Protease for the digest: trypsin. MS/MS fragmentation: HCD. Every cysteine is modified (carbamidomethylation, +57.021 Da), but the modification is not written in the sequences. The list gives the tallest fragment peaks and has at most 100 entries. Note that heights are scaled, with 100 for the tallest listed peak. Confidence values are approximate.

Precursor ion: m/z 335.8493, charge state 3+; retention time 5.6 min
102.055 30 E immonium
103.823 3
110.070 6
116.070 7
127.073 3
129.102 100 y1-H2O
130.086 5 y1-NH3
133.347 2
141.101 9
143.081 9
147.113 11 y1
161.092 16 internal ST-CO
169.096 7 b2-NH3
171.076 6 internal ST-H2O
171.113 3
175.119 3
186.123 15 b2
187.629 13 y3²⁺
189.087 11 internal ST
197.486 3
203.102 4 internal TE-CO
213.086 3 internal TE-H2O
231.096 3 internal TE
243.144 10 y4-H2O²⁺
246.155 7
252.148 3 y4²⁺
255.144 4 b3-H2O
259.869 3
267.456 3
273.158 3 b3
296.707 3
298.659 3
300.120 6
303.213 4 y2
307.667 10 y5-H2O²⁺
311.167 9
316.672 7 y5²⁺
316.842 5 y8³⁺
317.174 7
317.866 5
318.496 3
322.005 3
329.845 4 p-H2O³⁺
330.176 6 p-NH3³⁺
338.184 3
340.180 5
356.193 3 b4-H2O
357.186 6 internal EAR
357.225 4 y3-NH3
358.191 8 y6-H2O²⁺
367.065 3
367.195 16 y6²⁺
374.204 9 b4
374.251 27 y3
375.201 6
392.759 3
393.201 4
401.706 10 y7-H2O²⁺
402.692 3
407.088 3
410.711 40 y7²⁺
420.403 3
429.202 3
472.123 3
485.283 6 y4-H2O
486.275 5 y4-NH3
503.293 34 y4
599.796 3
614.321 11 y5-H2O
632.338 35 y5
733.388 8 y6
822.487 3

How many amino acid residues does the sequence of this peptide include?
9 amino acid residues.

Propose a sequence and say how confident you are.
GKSTEEARK
Confidence: 99%